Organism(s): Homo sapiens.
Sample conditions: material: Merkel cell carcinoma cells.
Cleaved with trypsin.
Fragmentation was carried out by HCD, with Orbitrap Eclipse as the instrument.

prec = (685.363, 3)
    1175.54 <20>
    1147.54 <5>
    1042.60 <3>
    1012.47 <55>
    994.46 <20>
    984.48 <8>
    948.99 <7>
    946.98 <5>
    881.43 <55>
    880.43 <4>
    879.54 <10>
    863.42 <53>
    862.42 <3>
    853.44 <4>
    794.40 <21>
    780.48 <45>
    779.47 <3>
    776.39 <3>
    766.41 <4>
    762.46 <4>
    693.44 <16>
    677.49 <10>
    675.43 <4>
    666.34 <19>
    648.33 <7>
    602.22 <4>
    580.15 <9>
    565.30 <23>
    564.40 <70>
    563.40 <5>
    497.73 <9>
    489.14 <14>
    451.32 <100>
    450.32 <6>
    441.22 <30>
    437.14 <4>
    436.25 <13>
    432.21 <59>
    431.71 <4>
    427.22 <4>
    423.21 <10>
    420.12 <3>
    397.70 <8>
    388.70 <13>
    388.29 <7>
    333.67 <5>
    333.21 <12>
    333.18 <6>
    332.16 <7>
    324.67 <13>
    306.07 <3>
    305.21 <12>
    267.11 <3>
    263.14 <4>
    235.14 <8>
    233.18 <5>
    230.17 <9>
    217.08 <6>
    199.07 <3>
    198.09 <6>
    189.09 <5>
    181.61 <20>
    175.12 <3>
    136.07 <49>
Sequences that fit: {"(tmtpro)-METQSMYVSELK(tmtpro)": 0.99}
Mods: a TMTpro tag on the N-terminus and a TMTpro tag on K12 | Molecular formula: C77[13C]14H150N16[15N]4O28S2 | Calculated mass: 2053.0721 Da | Intensity explained: 67% | Backbone bonds with an ion: 11 of 11 | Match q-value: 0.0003 | Protein match: TNF receptor-associated factor 6 (TRAF6, Q9Y4K3) | Location: 320-331 | Precursor neutral mass: 2053.067 Da | Order taken from the database: none
Annotated peaks: Imm-Y at 136.07; SE-CO internal at 189.09; SE-H2O internal at 199.07; SE internal at 217.08; YV-CO internal at 235.14; YV internal at 263.14; intact tag at 305.21; b1 at 436.25; y1 at 451.32; y2 at 564.40; b2 at 565.30; b3-H2O at 648.33; b3 at 666.34; y3-H2O at 675.43; y3 at 693.44; y4-H2O at 762.46; a4 at 766.41; b4-H2O at 776.39; y4 at 780.48; b4 at 794.40; a5 at 853.44; b5-H2O at 863.42; y5 at 879.54; b5 at 881.43; a6 at 984.48; b6-H2O at 994.46; b6 at 1012.47; y6 at 1042.60; a7 at 1147.54; b7 at 1175.54